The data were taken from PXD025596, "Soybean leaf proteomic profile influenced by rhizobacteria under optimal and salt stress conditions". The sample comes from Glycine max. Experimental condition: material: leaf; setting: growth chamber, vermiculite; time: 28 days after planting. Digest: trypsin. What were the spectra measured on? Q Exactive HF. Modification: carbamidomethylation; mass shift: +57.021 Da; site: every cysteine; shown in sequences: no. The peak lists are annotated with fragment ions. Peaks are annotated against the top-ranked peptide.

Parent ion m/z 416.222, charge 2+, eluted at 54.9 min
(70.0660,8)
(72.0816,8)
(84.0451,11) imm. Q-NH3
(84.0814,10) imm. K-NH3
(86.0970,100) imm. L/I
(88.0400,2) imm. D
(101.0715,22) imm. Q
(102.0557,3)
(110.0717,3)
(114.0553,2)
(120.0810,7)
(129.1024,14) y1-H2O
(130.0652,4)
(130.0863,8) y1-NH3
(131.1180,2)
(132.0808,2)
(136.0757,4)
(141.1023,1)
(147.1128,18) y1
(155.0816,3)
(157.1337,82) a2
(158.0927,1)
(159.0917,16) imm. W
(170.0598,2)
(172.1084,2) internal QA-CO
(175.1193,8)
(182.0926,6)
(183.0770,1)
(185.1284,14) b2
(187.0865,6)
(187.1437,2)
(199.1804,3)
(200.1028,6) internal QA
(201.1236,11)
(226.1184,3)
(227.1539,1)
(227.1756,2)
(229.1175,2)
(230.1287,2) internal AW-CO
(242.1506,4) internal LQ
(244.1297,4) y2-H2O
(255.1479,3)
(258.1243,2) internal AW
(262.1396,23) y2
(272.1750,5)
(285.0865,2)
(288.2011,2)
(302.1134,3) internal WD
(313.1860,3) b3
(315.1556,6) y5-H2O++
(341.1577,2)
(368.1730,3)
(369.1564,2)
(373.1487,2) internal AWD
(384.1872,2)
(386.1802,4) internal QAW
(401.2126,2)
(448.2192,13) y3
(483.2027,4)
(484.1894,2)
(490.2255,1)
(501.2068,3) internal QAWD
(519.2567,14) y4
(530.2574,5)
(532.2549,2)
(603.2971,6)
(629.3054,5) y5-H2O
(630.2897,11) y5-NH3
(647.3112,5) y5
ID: ALQAWDK - 0.98
Elemental formula: C38H58N10O11
Explained intensity: 75%
Cleavages seen: 5 of 6
Stretches of unproven order: A1-L2